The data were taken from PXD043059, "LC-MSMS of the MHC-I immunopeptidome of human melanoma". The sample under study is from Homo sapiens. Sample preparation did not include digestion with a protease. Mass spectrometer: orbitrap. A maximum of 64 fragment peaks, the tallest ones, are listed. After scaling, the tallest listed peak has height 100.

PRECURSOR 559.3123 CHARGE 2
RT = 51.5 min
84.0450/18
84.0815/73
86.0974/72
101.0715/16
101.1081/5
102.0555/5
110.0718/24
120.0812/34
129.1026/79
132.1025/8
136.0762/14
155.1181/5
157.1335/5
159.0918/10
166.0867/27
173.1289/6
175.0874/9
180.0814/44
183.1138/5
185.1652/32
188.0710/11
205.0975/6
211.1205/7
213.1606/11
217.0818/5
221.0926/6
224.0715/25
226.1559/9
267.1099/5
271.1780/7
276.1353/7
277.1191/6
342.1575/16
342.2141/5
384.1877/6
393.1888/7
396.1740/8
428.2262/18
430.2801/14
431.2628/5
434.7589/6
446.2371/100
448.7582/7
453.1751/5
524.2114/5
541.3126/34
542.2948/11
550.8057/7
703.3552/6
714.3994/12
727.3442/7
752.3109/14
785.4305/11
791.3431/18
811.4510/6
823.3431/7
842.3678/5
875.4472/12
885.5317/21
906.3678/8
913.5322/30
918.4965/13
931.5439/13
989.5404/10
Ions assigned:
y1 205.0975
y2 342.1575
y5 703.3552
y7 918.4965
b8 913.5322
b2-NH3 183.1138
b8-NH3 2+ 448.7582
a1 101.1081
a8 885.5317
p-NH3 2+ 550.8057
Imm-K-NH3 84.0815
Imm-L/I 86.0974
Imm-H 110.0718
Imm-F 120.0812
Imm-W 159.0918
Top candidate: KASKITFHW (high, 99%)
Modified residues: none; Elemental formula: C54H80N14O12; Theoretical neutral mass: 1116.6080 Da; Explained intensity: 31%; Bonds covered: 4 of 8; Protein: Receptor-type tyrosine-protein phosphatase zeta (PTPRZ1, P23471); Position in protein: 122-130; Species: Homo sapiens